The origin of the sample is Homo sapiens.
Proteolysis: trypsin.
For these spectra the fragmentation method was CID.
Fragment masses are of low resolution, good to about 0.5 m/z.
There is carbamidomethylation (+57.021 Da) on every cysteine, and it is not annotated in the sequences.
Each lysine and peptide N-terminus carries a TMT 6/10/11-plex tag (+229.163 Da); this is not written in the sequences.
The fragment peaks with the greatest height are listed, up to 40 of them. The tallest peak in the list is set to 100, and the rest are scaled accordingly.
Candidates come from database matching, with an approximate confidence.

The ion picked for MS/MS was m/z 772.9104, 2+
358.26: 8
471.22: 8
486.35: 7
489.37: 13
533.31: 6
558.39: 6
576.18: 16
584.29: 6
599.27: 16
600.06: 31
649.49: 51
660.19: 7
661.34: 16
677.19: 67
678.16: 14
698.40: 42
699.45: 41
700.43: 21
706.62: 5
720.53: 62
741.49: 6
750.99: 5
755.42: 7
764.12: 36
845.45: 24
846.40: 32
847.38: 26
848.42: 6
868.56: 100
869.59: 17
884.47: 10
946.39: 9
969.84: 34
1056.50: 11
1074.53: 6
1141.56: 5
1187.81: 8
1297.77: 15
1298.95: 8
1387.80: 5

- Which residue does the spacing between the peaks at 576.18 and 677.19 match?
  The gap comes to 101.01. The residue that fits is threonine (T), residue mass 101.05.

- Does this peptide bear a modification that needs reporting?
  No, nothing to report.

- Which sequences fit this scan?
  QGAIVAVTGDGVND
Estimated confidence: 0.99
Next best: none close

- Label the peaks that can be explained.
  358.26: b1
486.35: b3
576.18: y6
599.27: b4
660.19: y7-NH3
677.19: y7
678.16: y7 iso1
698.40: b5
741.49: a6
764.12: parent-H2O++
847.38: y9
848.42: y9 iso1
868.56: b7
869.59: b7 iso1
946.39: y10
1141.56: b10
1297.77: b12
1298.95: b12 iso1

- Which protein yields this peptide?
  Sodium/potassium-transporting ATPase subunit alpha-1 (ATP1A1, P05023), residues 708 to 721; it is shared, with other genes numbering 2.

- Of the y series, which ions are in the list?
  y6, y7, y9 and y10.

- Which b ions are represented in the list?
  b1, b3, b4, b5, b7, b10 and b12.

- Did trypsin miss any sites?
  The peptide contains none.